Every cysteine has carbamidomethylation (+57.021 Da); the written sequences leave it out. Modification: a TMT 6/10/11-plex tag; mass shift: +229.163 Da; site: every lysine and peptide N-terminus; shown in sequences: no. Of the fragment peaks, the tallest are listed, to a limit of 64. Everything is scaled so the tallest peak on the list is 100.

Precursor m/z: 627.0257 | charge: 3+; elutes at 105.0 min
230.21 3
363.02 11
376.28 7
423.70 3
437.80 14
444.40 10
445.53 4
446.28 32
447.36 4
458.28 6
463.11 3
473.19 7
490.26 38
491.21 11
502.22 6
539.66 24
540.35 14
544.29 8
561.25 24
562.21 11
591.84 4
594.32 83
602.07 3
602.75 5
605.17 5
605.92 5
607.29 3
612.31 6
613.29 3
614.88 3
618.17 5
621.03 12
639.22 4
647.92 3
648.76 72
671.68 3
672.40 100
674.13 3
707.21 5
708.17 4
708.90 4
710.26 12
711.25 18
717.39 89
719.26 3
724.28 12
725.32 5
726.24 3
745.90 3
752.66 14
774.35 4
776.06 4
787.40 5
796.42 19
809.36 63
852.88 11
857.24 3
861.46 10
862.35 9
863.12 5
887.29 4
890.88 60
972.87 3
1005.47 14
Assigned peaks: 717.39 b10 2+; 594.32 b8-H2O 2+; 446.28 y4; 561.25 y5; 796.42 b12 2+; 711.25 y12 2+; 1005.47 y9; 437.80 b5 2+; 621.03 prec-H2O 3+; 852.88 b13 2+; 562.21 y5 isotope; 544.29 y5-NH3; 458.28 b2; 605.17 b3; 447.36 y4 isotope; 776.06 y13 2+; 745.90 b11 2+
Putative IDs:
1. VEFLRPSFIDGTIR, probability 99%
Mods: only the fixed ones | Elemental formula: C84[13C]4H140N21[15N]O23 | Explained intensity: 38% | Bonds covered: 9 of 13 | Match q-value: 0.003 | Organism: Mus musculus | Precursor neutral mass: 1878.055 Da

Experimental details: The origin of the sample is Mus musculus. Digest: trypsin. Fragmented by CID. The fragment scans are low resolution (about ±0.5 m/z).